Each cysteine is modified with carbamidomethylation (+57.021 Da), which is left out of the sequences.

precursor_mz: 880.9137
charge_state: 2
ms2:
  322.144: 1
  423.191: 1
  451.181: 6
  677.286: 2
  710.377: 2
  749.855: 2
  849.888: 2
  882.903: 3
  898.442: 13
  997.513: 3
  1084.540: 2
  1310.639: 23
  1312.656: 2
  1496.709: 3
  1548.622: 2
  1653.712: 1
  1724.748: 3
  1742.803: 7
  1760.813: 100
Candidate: TYGEPESVGMSK[hydroxyisobutyryl]SFR
Probability correct: 0.85
Matched intensity: 88% | Bonds covered: 7 of 14 | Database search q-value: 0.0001 | Protein match: Emerin (Emd, O08579) | Protein positions: 105-119 | Stretches of unproven order: T1-Y2, P5-E6, G9-M10, S11-R15
Peaks accounted for: {"parent": 1760.813, "y11": 1310.639, "y7": 898.442, "b4": 451.181, "y8": 997.513, "y13": 1496.709, "y9": 1084.540, "y5": 710.377, "b6": 677.286, "b3": 322.144}

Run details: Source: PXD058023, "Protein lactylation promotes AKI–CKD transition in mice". The sample was prepared from Mus musculus. The sample: material: kidney. Digestion enzyme: trypsin. The instrument was timsTOF Pro. Charge deconvolution was applied to those fragments whose charge was readable.